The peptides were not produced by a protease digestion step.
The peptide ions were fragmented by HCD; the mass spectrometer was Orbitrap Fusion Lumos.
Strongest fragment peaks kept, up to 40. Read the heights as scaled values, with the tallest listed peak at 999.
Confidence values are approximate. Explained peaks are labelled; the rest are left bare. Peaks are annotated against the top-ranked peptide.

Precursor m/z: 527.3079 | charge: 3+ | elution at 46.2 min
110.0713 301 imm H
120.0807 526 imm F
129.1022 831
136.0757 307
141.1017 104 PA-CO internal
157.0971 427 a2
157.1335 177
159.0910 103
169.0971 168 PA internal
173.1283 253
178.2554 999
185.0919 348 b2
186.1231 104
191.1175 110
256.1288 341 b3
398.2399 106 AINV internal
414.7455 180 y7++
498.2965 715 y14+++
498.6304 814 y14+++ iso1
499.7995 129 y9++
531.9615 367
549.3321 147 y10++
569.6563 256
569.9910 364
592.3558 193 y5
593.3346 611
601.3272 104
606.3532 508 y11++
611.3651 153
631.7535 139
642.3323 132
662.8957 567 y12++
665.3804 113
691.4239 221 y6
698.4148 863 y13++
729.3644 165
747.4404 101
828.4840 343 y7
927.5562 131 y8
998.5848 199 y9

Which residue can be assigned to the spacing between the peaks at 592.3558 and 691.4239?
With a residue mass of 99.0684, valine (V) matches the gap of 99.0681.

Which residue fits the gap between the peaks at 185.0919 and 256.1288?
A residue mass of 71.0371, that of alanine (A), matches the observed gap of 71.0369.

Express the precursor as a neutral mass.
1578.902 Da. Working: subtract the proton mass 1.00728 from the m/z, then multiply by 3.

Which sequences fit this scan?
SPAINVAVHVFRKAA 99%